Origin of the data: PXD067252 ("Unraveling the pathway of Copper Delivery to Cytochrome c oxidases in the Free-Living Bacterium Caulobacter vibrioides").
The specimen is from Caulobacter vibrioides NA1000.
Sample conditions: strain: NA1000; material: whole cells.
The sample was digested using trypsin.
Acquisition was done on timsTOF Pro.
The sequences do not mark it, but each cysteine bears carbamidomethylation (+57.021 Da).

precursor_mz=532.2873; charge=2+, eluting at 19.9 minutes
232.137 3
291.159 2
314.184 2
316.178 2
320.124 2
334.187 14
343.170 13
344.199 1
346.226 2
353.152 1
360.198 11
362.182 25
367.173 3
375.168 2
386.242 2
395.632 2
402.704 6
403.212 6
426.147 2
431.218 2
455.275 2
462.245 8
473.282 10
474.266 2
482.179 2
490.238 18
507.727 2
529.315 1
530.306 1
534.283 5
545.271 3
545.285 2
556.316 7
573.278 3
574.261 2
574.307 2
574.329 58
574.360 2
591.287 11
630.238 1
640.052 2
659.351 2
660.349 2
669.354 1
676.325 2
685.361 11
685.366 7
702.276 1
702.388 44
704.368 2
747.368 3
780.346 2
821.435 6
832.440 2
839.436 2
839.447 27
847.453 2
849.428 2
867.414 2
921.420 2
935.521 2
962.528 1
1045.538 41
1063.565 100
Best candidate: [Gln->pyro-Glu]-QIHQTIQGR - 0.99
Intensity explained: 74% | Bond coverage: 6 of 8 | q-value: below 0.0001 | Protein: L-serine dehydratase (CCNA_03206, A0A0H3CB11) | Organism: Caulobacter vibrioides | Precursor neutral mass: 1062.560 Da | Order taken from the database: Q1-I2, G8-R9
Assignments:
ion	m/z
y2	232.14
a3	334.19
y3-NH3	343.17
y3	360.20
b3	362.18
internal HQT	367.17
a4	462.25
y4	473.28
b4	490.24
y5-H2O	556.32
b5-H2O	573.28
b5-NH3	574.26
y5	574.33
b5	591.29
y6-NH3	685.36
y6	702.39
b6	704.37
y7-H2O	821.44
y7	839.45
precursor	1063.57